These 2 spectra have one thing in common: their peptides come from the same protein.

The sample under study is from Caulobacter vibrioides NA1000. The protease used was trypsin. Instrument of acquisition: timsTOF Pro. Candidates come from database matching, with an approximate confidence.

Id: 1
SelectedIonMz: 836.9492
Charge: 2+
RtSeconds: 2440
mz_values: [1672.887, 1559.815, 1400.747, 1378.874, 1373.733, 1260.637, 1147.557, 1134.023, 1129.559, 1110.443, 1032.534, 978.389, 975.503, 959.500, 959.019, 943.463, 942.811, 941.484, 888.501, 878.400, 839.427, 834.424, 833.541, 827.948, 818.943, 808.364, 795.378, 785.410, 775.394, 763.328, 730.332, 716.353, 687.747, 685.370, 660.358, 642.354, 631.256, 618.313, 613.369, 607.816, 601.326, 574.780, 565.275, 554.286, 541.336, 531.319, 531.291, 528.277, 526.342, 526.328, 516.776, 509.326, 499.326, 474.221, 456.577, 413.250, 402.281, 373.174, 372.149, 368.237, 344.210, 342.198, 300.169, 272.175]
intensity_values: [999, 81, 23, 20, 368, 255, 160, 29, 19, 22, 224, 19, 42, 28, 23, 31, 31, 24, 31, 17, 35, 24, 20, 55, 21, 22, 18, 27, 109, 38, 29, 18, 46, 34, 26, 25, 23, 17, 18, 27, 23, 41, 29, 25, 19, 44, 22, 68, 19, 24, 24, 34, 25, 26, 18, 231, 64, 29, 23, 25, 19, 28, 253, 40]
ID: LWLLDGSLDEEKVR - confident
Assignments:
272.18 → a2
300.17 → b2
373.17 → internal LDGS
402.28 → y3
413.25 → b3
516.78 → y9²⁺
526.34 → b4
528.28 → internal WLLD
531.32 → y4
565.28 → y10-H2O²⁺
642.35 → y5-H2O
660.36 → y5
775.39 → y6
785.41 → b7
827.95 → prec-H2O²⁺
975.50 → y8
1032.53 → y9
1129.56 → y10-H2O
1147.56 → y10
1260.64 → y11
1373.73 → y12
1559.82 → y13
1672.89 → prec

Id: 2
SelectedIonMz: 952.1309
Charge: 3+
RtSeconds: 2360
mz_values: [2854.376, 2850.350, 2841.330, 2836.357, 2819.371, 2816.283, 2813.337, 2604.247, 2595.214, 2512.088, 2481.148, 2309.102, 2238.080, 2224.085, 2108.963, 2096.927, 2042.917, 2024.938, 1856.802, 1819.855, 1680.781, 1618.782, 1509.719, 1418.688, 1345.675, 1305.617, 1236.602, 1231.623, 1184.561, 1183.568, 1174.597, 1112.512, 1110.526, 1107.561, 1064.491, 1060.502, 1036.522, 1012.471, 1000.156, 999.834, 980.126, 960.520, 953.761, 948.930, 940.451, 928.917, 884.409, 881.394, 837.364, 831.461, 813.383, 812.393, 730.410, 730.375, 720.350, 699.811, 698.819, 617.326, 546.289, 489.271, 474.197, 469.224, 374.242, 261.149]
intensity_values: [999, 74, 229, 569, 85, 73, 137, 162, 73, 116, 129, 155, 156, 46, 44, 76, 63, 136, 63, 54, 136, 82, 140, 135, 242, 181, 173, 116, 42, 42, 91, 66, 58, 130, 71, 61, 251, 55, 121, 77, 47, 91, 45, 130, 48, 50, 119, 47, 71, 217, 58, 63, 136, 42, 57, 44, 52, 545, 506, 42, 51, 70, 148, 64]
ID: LHPNEFGAAVAEC[+57.0215]INGSQQTLAGDLNK - confident
Assignments:
374.24 → y3
469.22 → b9²⁺
489.27 → y4
546.29 → y5
617.33 → y6
698.82 → b13²⁺
720.35 → b6-H2O
730.41 → y7
812.39 → b15²⁺
831.46 → y8
884.41 → b17²⁺
1012.47 → b19²⁺
1036.52 → b10
1107.56 → b11
1110.53 → b21-H2O²⁺
1174.60 → y11
1183.57 → b23²⁺
1231.62 → y12
1236.60 → b12
1345.68 → y13
1509.72 → b14
1618.78 → y15
1680.78 → b16
2238.08 → b21
2309.10 → b22
2481.15 → b24
2604.25 → y25
2854.38 → prec

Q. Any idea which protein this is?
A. Uncharacterized protein (CCNA_01084, A0A0H3C8L3).

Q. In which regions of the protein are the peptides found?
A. LHPNEFGAAVAECINGSQQTLAGDLNK (242-268), LWLLDGSLDEEKVR (363-376).

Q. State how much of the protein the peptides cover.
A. Of 411 residues, they cover 41 (10%).